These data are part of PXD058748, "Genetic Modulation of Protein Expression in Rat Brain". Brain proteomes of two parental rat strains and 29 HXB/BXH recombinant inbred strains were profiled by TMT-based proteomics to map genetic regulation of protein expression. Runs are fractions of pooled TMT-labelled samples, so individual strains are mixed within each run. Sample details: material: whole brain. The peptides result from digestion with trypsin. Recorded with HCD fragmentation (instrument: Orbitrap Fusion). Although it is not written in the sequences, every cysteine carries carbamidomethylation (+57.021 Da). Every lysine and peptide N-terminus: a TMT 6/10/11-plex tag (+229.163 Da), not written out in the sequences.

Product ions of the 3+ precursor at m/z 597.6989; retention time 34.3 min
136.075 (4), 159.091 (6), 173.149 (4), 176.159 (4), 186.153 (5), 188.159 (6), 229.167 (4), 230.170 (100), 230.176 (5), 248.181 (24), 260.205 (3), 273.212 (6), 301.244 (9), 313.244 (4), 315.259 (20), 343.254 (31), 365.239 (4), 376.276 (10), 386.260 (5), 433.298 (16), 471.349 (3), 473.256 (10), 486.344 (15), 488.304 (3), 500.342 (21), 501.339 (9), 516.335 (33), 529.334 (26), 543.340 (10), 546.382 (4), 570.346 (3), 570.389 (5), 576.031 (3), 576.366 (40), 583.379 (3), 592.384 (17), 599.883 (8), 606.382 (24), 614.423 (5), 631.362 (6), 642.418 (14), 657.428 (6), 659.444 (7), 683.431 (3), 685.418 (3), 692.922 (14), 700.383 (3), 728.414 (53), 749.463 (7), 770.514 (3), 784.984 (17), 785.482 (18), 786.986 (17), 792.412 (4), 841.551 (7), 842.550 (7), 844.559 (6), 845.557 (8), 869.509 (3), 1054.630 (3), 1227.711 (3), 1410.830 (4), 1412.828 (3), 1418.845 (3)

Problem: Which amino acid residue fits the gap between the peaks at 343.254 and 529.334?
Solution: The residue mass of tryptophan (W) is 186.079, which matches the gap of 186.080.

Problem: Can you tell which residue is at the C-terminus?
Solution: Lysine, i.e. K.

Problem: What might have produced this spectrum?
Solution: LWLKPDM[Oxidation]GK
Certainty: 0.99
Next best: none in contention

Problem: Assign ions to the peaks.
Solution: cleaved tag = 230.170, y5-CH4SO = 728.414, p-CH4SO^3 = 576.366, y3-CH4SO = 516.335, b1 = 343.254, b2 = 529.334, b6^2 = 606.382, b4^2 = 500.342, a1 = 315.259, y2 = 433.298, b3 = 642.418, y1 = 376.276, a2 = 501.339, Imm-W = 159.091, y4-CH4SO = 631.362, internal WLK = 657.428, a3 = 614.423, y5 = 792.412, internal KPD = 570.346, internal LKPD = 683.431